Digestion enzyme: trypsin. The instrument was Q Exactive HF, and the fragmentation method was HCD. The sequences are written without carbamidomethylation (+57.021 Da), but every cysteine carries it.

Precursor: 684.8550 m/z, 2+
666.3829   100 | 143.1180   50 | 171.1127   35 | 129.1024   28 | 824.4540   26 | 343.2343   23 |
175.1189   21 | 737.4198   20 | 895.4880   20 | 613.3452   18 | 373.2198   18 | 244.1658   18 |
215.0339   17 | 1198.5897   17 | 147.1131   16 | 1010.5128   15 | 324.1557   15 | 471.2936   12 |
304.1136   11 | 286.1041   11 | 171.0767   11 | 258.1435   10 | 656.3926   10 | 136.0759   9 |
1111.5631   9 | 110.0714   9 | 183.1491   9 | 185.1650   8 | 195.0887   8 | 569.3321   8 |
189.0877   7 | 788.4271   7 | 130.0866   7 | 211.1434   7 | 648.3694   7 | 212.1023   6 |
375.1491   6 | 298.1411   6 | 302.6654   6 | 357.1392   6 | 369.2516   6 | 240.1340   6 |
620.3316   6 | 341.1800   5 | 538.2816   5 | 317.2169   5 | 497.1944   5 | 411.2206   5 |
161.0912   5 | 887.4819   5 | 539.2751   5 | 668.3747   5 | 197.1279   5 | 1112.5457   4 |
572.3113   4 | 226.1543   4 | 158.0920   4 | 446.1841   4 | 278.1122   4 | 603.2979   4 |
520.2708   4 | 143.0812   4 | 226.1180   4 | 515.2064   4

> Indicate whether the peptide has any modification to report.
None to report.

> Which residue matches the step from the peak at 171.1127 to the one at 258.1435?
It works out to 87.0308, which fits serine (S) (residue mass 87.0320).

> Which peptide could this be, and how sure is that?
{"AVSTDASAPPEPVK": "98%"}

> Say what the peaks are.
y1-H2O 129.1024; y1-NH3 130.0866; a2 143.1180; y1 147.1131; internal ST-CO 161.0912; internal ST-H2O 171.0767; b2 171.1127; internal ST 189.0877; internal PV 197.1279; b3-H2O 240.1340; b3 258.1435; internal STD-H2O 286.1041; internal STD 304.1136; internal PPE 324.1557; b4-H2O 341.1800; y3 343.2343; internal STDA 375.1491; y5 569.3321; y6-H2O 648.3694; y6 666.3829; y7 737.4198; y8 824.4540; y9 895.4880; y10 1010.5128; y11 1111.5631; y12 1198.5897

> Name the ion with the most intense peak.
The m/z 666.3829 peak is y6, meaning the last 6 residues (PPEPVK), charge 1+.

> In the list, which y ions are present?
y1, y3, y5, y6, y7, y8, y9, y10, y11 and y12.

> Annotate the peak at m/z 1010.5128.
The signal at m/z 1010.5128 is annotated y10: the last 10 residues (DASAPPEPVK), charge 1+.

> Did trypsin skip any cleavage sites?
There are none.